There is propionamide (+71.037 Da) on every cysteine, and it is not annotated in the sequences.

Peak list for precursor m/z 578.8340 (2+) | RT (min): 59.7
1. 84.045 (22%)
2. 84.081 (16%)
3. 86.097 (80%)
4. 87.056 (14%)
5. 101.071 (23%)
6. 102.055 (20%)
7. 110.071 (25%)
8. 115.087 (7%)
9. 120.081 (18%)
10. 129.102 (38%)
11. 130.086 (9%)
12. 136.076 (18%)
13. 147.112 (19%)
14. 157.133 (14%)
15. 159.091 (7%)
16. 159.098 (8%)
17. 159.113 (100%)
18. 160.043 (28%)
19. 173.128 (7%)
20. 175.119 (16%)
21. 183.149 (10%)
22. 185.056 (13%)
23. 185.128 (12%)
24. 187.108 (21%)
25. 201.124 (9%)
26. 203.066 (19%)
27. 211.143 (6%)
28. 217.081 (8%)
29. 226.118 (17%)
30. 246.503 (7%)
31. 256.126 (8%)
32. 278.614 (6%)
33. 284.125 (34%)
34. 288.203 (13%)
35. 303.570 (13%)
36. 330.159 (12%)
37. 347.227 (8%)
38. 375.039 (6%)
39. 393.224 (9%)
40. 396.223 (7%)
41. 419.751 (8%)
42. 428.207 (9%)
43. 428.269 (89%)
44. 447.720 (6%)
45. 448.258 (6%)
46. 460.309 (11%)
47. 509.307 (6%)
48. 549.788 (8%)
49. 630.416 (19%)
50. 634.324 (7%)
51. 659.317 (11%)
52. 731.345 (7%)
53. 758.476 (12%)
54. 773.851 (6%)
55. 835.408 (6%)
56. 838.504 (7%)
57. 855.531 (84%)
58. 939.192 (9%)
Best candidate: DSVPQGIISLK
How sure: 99%
Modifications: none | Formula: C51H89N13O17 | Theoretical neutral mass: 1155.6499 Da | Matched intensity: 50% | Bonds covered: 7 of 10 | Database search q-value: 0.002 | Protein match: long-chain-fatty-acid--CoA ligase (SLC27A6, A0AAA9SII8) | Neutral mass: 1155.653 Da | Residues whose order the peaks leave open: D1-S2, G6-I7, S9-L10
Marked peaks:
imm. Q-NH3	84.045
imm. K-NH3	84.081
imm. L/I	86.097
imm. Q	101.071
y1-H2O	129.102
y1-NH3	130.086
y1	147.112
b2-H2O	185.056
b2	203.066
b3-H2O	284.125
y3	347.227
PQGI internal	396.223
y8-NH3(2+)	419.751
y8(2+)	428.269
y4	460.309
PQGII internal	509.307
y6	630.416
y7	758.476
y8-NH3	838.504
y8	855.531

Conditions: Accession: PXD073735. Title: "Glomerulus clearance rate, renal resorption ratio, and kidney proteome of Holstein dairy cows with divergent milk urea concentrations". Organism of origin: Bos taurus. Sample details: strain: German Holstein; material: kidney cortex and medulla; medium: total mixed ration, 15% crude protein. The proteins were cleaved with trypsin. The peptides were measured on Q Exactive HF.